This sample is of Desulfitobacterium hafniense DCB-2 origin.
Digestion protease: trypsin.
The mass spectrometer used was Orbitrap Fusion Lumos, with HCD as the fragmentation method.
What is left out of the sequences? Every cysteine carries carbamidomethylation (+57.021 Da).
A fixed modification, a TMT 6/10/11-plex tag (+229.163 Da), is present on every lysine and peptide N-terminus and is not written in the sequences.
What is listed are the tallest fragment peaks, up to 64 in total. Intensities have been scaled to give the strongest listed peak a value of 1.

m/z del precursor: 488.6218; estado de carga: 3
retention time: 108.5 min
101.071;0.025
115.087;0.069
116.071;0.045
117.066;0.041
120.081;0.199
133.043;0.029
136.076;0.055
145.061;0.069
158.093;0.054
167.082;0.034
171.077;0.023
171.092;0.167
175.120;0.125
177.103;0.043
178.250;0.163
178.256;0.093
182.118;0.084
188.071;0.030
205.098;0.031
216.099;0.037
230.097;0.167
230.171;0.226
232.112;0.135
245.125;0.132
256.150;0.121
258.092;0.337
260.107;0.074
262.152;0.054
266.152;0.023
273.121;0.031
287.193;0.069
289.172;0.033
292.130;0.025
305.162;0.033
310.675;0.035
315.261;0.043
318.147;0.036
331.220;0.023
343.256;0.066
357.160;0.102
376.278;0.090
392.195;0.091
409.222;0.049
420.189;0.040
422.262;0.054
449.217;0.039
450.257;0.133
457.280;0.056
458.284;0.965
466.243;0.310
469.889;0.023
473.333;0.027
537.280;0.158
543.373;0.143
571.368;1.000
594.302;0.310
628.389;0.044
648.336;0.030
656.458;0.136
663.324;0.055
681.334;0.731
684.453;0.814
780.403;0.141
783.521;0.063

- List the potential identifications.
  IDLLVSGAGFSR 99%

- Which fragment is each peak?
  y1 (175.120) | y2 (262.152) | y3 (409.222) | y4 (466.243) | y5 (537.280) | y6 (594.302) | y7 (681.334) | y8 (780.403) | b1 (343.256) | b2 (458.284) | b3 (571.368) | b4 (684.453) | b5 (783.521) | y1-NH3 (158.093) | y2-NH3 (245.125) | y3-NH3 (392.195) | y4-NH3 (449.217) | y7-H2O (663.324) | a1 (315.261) | a3 (543.373) | a4 (656.458) | int. SG-CO (117.066) | int. SG (145.061) | int. GF-CO (177.103) | int. GF (205.098) | int. SGA (216.099) | int. SGAG (273.121) | int. GFS (292.130) | Imm-F (120.081) | intact tag (230.171)

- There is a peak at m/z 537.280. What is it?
  m/z 537.280, ion y5, the last 5 residues (AGFSR), charge 1+.

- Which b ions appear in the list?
  b1, b2, b3, b4 and b5.

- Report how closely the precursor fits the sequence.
  The theoretical m/z is 488.6188, which gives an error of +6.1 ppm.